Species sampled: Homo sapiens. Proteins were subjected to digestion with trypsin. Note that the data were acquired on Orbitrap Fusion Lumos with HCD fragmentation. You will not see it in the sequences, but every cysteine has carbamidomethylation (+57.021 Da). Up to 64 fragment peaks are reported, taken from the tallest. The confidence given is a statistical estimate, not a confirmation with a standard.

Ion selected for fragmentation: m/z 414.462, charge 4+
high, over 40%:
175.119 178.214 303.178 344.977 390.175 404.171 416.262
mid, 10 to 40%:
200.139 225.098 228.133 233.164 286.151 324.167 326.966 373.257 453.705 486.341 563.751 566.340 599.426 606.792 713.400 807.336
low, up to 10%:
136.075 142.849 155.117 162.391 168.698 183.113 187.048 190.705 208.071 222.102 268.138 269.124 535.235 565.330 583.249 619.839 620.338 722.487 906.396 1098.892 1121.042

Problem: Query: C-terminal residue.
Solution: Residue: arginine (R).

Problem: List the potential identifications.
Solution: SHVCWHVYGLLQR, 99%

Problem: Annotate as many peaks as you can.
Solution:
y2 303.178
b6^2 404.171
y3 416.262
y1 175.119
b2 225.098
y2-NH3 286.151
b9^2 563.751
b6 807.336
b7^2 453.705
b3 324.167
b7 906.396
b8^2 535.235
imm(Y) 136.075
internal-HVCW 583.249

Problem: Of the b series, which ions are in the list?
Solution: b2, b3, b6, b7, b8 and b9.

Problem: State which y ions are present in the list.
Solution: y1, y2 and y3.

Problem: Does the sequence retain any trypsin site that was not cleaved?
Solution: Missed sites: 0.

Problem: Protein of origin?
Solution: N-alpha-acetyltransferase 15, NatA auxiliary subunit (NAA15, Q9BXJ9), residues 79 to 91; it is shared, with other genes numbering 1.